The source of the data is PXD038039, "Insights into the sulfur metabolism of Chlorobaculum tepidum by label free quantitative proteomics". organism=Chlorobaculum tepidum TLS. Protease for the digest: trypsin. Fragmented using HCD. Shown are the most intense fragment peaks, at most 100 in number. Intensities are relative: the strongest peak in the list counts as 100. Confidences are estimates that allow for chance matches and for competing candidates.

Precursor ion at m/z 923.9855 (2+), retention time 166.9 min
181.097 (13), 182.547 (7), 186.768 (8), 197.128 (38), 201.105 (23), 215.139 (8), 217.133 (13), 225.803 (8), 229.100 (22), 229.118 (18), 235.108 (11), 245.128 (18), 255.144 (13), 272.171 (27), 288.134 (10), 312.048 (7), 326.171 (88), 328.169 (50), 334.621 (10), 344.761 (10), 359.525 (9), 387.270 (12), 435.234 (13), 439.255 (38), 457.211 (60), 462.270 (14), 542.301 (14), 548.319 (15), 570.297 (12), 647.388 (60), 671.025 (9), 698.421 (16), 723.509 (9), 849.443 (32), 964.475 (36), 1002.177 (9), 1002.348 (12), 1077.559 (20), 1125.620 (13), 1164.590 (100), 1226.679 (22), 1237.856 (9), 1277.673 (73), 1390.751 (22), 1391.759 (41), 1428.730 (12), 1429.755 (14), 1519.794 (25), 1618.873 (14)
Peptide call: MPVEILSIDSDVLYPR [0.99]
PTMs: none; Elemental formula: C83H135N19O26S; Calculated mass: 1845.9546 Da; Precursor error: +1.0 ppm; Intensity explained: 72%; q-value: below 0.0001; Organism: Chlorobaculum tepidum; Order not fixed by the main ion series: M1-P2, S10-D11, P15-R16
Ion assignments: 272.171 = y2; 435.234 = y3; 548.319 = y4; 647.388 = y5; 849.443 = y7; 964.475 = y8; 1077.559 = y9; 1164.590 = y10; 1277.673 = y11; 1390.751 = y12; 1519.794 = y13; 1618.873 = y14; 229.100 = b2; 328.169 = b3; 457.211 = b4; 570.297 = b5; 255.144 = y2-NH3; 201.105 = a2; 542.301 = a5; 197.128 = int PV; 229.118 = int VE; 326.171 = int PVE; 439.255 = int PVEI